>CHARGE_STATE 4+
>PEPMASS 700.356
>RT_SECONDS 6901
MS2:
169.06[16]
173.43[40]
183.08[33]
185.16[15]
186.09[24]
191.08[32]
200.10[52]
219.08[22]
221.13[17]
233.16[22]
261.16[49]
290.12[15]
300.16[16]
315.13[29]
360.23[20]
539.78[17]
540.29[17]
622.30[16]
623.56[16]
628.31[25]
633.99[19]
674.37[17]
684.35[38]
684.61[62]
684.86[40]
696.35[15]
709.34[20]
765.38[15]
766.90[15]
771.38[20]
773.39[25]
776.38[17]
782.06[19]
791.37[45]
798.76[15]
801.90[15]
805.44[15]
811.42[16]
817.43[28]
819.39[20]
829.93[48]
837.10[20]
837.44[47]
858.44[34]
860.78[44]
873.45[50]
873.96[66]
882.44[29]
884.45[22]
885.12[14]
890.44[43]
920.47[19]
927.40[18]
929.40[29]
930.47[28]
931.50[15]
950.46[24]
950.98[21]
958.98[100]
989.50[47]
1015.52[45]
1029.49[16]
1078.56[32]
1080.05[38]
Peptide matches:
  M(ox)AADSAVQFLKGEKVEPVNMVDYIK - 90%
Calculated mass: 2797.4030 Da | Matched intensity: 35% | Protein: D-galactose/methyl-galactoside binding periplasmic protein MglB (ABID13_000051, A0A3E2VFC3) | Location: 337-361 | Residues the ladder does not order: S5-F9, L10-E16, P17-V18, N19-K25
Labelled peaks: {"a2": 191.08, "b2": 219.08, "b3": 290.12, "y9^2+": 539.78, "y9^2+ M+1": 540.29, "prec-CH4SO^4+": 684.35, "prec-CH4SO^4+ M+1": 684.61, "prec-CH4SO^4+ M+2": 684.86, "y13-H2O^2+": 773.39, "y21^3+": 798.76, "y14-H2O^2+": 801.90, "y22^3+": 837.10, "y22^3+ M+1": 837.44, "y23^3+": 860.78, "y7": 882.44, "y24^3+": 884.45, "y16^2+": 931.50, "b18-NH3^2+": 950.46, "b18^2+": 958.98, "y9": 1078.56}

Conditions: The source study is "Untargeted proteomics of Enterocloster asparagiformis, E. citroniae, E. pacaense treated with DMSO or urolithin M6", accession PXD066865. Sample conditions: material: cell lysate; treatment: vehicle (DMSO); time: 4 h. Proteolytic enzyme: trypsin. The instrument in this experiment was Orbitrap Fusion.